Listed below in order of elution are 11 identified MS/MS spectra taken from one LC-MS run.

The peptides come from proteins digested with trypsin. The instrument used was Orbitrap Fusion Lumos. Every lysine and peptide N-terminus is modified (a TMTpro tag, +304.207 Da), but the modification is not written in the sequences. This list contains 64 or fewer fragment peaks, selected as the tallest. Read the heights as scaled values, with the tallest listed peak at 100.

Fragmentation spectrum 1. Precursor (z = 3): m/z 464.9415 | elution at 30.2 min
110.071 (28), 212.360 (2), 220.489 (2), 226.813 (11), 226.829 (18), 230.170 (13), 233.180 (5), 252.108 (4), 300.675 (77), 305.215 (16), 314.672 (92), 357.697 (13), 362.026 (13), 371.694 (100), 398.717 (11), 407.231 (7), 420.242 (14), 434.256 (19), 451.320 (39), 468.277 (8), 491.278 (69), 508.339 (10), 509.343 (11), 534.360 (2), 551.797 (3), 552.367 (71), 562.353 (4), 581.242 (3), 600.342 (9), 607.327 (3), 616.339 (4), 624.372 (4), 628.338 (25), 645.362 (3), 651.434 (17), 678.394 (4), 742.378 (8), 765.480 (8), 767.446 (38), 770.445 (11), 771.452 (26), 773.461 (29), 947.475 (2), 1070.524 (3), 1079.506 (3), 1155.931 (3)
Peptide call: EGHNVTK
Probability: 99%
Assignments: 451.320 y1, 552.367 y2, 651.434 y3, 765.480 y4, 434.256 b1, 491.278 b2, 628.338 b3, 314.672 b3^2, 742.378 b4, 371.694 b4^2, 534.360 y2-18, 600.342 a3, 252.108 int. HN, 110.071 imm(H), 305.215 cleaved tag

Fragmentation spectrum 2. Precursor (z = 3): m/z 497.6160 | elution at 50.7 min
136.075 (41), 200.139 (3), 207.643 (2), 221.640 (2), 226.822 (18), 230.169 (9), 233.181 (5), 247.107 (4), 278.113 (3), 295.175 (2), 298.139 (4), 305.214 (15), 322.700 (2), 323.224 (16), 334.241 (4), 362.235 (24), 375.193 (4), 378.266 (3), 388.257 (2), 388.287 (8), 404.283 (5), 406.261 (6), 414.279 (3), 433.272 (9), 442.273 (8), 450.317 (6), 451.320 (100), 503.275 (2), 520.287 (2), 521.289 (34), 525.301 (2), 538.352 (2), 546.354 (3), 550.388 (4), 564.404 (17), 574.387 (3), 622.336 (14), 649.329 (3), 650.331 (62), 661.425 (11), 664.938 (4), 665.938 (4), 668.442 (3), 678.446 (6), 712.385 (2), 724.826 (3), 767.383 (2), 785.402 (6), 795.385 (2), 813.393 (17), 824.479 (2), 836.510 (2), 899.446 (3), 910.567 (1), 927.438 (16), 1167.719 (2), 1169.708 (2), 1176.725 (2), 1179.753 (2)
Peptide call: TDEYNIK
Probability: 99%
Assignments: 451.320 y1, 564.404 y2, 678.446 y3, 406.261 b1, 521.289 b2, 650.331 b3, 813.393 b4, 927.438 b5, 661.425 y3-17, 824.479 y4-17, 503.275 b2-18, 795.385 b4-18, 378.266 a1, 622.336 a3, 785.402 a4, 899.446 a5, 278.113 int. YN, 136.075 imm(Y), 305.214 cleaved tag

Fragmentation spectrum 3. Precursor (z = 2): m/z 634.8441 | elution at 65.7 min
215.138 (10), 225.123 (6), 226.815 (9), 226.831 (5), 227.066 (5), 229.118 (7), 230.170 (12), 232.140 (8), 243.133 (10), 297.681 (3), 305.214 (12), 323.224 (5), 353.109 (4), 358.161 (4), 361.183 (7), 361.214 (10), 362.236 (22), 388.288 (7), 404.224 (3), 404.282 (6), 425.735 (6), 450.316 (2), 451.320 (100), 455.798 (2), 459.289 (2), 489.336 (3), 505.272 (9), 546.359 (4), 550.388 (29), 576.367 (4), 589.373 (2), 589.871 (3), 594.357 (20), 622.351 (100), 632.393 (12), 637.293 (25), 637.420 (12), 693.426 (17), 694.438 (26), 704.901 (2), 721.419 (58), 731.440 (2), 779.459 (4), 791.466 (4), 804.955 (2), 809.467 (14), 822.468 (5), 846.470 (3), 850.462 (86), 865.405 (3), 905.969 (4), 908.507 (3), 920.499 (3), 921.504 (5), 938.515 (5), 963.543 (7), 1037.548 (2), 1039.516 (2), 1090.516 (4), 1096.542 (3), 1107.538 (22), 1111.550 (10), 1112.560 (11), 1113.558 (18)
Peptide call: VLDFEEGR
Probability: 90%
Assignments: 232.140 y2, 361.183 y3, 637.293 y5, 865.405 y7, 404.282 b1, 632.393 b3, 779.459 b4, 908.507 b5, 1037.548 b6, 305.214 cleaved tag
Likely also present: GPYVELEDGSVK [z=3] - 451.320 y1, 459.289 b2, 550.388 y2, 622.351 b3, 637.420 y3, 694.438 y4, 721.419 b4, 809.467 y5, 850.462 b5, 938.515 y6, 963.543 b6

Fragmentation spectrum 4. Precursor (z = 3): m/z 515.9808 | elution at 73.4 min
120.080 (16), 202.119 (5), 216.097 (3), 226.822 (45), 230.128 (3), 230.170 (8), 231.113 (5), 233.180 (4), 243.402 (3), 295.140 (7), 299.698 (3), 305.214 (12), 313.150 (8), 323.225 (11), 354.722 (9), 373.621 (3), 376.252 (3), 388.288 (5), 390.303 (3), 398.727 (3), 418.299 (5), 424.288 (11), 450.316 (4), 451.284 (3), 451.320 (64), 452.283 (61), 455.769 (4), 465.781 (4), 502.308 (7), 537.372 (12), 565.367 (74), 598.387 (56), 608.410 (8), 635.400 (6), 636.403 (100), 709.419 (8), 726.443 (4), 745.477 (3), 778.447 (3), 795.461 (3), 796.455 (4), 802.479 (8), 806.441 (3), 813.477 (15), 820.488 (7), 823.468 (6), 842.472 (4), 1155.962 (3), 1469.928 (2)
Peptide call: FIAPSQFK
Probability: 99%
Assignments: 451.320 y1, 598.387 y2, 299.698 y2^2, 726.443 y3, 813.477 y4, 455.769 y5^2, 452.283 b1, 565.367 b2, 636.403 b3, 820.488 b5, 709.419 y3-17, 795.461 y4-18, 796.455 y4-17, 398.727 y4-17^2, 802.479 b5-18, 424.288 a1, 537.372 a2, 608.410 a3, 216.097 int. SQ, 295.140 int. PSQ-18, 313.150 int. PSQ, 120.080 imm(F), 305.214 cleaved tag

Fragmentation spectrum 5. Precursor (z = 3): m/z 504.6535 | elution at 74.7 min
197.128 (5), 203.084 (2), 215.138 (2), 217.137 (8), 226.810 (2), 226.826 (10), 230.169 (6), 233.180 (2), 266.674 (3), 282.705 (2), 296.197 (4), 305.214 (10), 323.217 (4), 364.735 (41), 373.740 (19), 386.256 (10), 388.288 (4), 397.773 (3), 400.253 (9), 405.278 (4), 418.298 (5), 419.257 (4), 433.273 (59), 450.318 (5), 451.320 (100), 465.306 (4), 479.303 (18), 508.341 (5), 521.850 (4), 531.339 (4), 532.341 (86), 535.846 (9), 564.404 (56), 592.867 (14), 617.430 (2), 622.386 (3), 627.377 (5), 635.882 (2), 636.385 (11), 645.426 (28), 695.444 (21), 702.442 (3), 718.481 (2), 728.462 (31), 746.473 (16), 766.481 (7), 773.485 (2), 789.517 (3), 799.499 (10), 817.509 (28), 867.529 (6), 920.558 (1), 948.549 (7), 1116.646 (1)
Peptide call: QVLTAMIK
Probability: 99%
Assignments: 451.320 y1, 564.404 y2, 282.705 y2^2, 695.444 y3, 766.481 y4, 867.529 y5, 433.273 b1, 532.341 b2, 645.426 b3, 746.473 b4, 817.509 b5, 948.549 b6, 531.339 y7-18^2, 728.462 b4-18, 799.499 b5-18, 405.278 a1, 617.430 a3, 718.481 a4, 789.517 a5, 920.558 a6, 197.128 int. LT-18, 203.084 int. AM, 215.138 int. LT, 305.214 cleaved tag

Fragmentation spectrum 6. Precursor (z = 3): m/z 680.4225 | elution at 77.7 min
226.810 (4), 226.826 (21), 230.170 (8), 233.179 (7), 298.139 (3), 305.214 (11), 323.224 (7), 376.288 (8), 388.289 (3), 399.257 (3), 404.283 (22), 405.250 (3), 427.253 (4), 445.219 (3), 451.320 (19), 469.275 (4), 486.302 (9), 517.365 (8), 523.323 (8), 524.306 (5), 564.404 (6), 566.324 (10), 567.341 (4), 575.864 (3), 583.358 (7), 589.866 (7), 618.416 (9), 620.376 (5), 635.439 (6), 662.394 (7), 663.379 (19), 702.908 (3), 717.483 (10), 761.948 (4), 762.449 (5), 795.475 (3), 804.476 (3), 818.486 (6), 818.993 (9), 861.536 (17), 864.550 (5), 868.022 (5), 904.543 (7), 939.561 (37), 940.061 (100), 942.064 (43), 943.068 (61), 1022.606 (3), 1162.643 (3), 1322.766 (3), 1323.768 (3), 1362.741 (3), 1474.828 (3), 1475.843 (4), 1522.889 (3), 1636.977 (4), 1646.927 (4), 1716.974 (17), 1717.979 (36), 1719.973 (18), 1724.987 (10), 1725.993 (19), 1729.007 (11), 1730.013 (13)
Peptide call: VLTVFGTRPEAIK
Probability: 99%
Assignments: 451.320 y1, 564.404 y2, 635.439 y3, 861.536 y5, 1322.766 y9, 1522.889 y11, 761.948 y11^2, 818.486 y12^2, 404.283 b1, 517.365 b2, 618.416 b3, 717.483 b4, 864.550 b5, 589.866 b8^2, 702.908 b10^2, 1475.843 b11, 376.288 a1, 298.139 int. PEA, 305.214 cleaved tag, 762.449 y11^2+i, 818.993 y12^2+i, 1323.768 y9+i

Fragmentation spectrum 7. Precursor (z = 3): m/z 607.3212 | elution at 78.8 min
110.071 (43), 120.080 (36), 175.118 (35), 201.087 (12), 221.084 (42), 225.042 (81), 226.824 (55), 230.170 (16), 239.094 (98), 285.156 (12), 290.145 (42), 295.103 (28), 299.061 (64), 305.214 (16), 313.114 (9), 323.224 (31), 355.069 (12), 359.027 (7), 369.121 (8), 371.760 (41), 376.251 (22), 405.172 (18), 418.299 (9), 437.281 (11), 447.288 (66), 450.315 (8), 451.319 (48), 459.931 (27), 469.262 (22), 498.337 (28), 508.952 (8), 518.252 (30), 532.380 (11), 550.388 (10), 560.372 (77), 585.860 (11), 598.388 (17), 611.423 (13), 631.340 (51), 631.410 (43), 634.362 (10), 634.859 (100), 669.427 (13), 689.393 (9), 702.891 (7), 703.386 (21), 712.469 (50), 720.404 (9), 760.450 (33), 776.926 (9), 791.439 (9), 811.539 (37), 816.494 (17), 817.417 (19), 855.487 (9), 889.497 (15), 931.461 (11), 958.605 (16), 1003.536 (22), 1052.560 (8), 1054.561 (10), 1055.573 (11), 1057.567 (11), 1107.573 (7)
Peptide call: AAIAEENWLLDDR
Probability: 99%
Assignments: 175.118 y1, 290.145 y2, 405.172 y3, 518.252 y4, 631.340 y5, 817.417 y6, 931.461 y7, 376.251 b1, 447.288 b2, 560.372 b3, 631.410 b4, 760.450 b5, 889.497 b6, 1003.536 b7, 532.380 a3, 305.214 cleaved tag

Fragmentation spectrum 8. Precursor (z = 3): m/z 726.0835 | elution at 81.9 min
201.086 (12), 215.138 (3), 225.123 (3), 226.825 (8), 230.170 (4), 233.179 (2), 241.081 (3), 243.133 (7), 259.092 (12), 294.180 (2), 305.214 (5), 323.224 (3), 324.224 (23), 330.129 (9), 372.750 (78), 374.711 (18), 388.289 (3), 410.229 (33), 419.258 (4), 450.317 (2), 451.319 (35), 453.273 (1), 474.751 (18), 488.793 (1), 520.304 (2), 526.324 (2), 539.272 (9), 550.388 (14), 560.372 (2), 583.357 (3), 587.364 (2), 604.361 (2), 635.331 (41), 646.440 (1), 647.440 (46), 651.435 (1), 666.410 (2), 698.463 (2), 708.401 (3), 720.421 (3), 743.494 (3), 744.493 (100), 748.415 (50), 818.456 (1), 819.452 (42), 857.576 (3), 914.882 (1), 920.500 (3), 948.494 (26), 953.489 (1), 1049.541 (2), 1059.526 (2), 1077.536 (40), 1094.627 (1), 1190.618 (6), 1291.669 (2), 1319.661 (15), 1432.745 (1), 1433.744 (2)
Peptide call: NTDIAEELELPPVK
Probability: 99%
Assignments: 451.319 y1, 550.388 y2, 647.440 y3, 324.224 y3^2, 744.493 y4, 372.750 y4^2, 857.576 y5, 419.258 b1, 520.304 b2, 635.331 b3, 748.415 b4, 819.452 b5, 948.494 b6, 1077.536 b7, 1190.618 b8, 1319.661 b9, 1432.745 b10, 1059.526 b7-18, 720.421 a4, 920.500 a6, 1049.541 a7, 1291.669 a9, 201.086 int. AE, 215.138 int. EL-28, 225.123 int. EL-18, 241.081 int. EE-18, 243.133 int. EL, 259.092 int. EE, 294.180 int. PPV, 330.129 int. AEE, 453.273 int. LELP, 305.214 cleaved tag, 1433.744 b10+i

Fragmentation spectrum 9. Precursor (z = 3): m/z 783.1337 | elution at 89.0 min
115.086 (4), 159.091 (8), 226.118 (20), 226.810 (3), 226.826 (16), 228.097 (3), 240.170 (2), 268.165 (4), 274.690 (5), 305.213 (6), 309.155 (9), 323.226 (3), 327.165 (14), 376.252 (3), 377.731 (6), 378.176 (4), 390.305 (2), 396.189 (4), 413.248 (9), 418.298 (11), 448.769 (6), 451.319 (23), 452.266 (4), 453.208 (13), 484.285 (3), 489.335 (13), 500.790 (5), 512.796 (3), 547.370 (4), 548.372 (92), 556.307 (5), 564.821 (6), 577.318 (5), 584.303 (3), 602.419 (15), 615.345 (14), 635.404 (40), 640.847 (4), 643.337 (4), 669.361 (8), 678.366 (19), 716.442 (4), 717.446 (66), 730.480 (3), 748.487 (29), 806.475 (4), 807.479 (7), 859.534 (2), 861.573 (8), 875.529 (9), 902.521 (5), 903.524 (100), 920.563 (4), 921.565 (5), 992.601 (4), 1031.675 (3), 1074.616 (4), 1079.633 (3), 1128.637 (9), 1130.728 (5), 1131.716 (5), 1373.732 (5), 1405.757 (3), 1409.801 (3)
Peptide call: IAIDWPQTSGLILSPK
Probability: 99%
Assignments: 451.319 y1, 548.372 y2, 274.690 y2^2, 635.404 y3, 748.487 y4, 861.573 y5, 1031.675 y7, 418.298 b1, 489.335 b2, 602.419 b3, 717.446 b4, 903.524 b5, 1128.637 b7, 1373.732 b10, 730.480 y4-18, 390.305 a1, 875.529 a5, 226.118 int. PQ, 309.155 int. PQT-18, 327.165 int. PQT, 584.303 int. PQTSGL, 159.091 imm(W), 305.213 cleaved tag

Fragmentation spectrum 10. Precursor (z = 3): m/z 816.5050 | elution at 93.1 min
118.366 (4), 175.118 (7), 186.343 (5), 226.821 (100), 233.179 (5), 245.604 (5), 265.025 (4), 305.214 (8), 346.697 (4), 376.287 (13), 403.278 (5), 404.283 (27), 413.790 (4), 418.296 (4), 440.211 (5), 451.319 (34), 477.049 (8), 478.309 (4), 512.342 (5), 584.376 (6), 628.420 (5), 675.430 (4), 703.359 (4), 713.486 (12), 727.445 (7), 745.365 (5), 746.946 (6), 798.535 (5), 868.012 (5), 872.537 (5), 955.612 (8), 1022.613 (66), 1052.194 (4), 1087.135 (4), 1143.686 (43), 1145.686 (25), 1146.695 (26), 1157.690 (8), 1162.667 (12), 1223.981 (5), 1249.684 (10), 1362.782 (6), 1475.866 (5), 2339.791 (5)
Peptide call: VPLVLELLSPAQRPLQITR
Probability: 90%
Assignments: 175.118 y1, 727.445 y6, 746.946 y13^2, 868.012 y15^2, 1022.613 y18^2, 404.283 b1, 713.486 b4, 955.612 b6, 1162.667 y10-17, 1362.782 y12-17, 1475.866 y13-17, 376.287 a1, 305.214 cleaved tag

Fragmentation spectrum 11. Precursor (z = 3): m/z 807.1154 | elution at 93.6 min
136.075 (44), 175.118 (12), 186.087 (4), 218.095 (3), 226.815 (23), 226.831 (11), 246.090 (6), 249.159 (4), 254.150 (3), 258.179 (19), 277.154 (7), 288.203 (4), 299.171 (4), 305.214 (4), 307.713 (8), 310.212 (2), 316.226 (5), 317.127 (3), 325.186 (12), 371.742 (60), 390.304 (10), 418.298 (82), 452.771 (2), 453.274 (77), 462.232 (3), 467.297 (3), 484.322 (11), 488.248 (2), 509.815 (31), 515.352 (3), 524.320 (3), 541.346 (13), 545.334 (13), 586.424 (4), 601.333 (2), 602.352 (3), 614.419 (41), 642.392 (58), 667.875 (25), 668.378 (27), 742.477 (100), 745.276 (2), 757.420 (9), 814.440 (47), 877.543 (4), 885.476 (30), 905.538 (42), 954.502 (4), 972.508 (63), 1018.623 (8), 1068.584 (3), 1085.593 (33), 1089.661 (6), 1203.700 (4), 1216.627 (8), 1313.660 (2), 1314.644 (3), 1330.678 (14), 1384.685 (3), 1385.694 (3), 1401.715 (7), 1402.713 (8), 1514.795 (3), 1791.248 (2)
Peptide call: IPVQYLANMLSAGDTGPVLR
Probability: 99%
Assignments: 175.118 y1, 288.203 y2, 484.322 y4, 541.346 y5, 642.392 y6, 757.420 y7, 814.440 y8, 885.476 y9, 972.508 y10, 1085.593 y11, 1216.627 y12, 1330.678 y13, 1401.715 y14, 1514.795 y15, 418.298 b1, 515.352 b2, 614.419 b3, 742.477 b4, 905.538 b5, 1018.623 b6, 1089.661 b7, 1203.700 b8, 467.297 y4-17, 524.320 y5-17, 954.502 y10-18, 1313.660 y13-17, 1384.685 y14-17, 390.304 a1, 586.424 a3, 877.543 a5, 186.087 int. AN, 218.095 int. NM-28, 246.090 int. NM, 249.159 int. YL-28, 254.150 int. GPV, 277.154 int. YL, 299.171 int. LAN, 310.212 int. PVL, 317.127 int. ANM, 325.186 int. PVQ, 462.232 int. YLAN, 488.248 int. PVQY, 601.333 int. PVQYL, 136.075 imm(Y), 305.214 cleaved tag, 1385.694 y14-17+i, 1402.713 y14+i